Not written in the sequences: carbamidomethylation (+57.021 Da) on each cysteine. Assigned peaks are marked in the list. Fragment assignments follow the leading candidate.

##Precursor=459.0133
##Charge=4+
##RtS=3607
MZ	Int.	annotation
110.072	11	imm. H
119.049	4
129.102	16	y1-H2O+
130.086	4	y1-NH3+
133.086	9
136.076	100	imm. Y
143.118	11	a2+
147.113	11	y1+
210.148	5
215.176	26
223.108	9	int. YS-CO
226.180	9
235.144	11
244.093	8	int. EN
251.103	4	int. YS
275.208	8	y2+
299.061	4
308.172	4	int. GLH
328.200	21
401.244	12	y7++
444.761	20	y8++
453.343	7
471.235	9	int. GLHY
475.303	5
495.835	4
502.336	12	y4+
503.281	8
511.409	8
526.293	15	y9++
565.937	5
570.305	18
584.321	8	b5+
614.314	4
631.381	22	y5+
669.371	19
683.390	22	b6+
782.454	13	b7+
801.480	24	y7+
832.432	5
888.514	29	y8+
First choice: LGLHYVVYSGLENIKK 99%
Molecular formula: C86H137N21O23
Calculated monoisotopic mass: 1832.0196 Da
Precursor error: +2.4 ppm
Share of listed intensity explained: 69%
Source protein: NmrA-like family domain-containing protein 1 (NMRAL1, Q9HBL8)
Location: 104-119
Species: Homo sapiens
Measured neutral mass: 1832.024 Da

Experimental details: Sample origin: Homo sapiens. Proteins were digested with trypsin. Fragmentation method: HCD.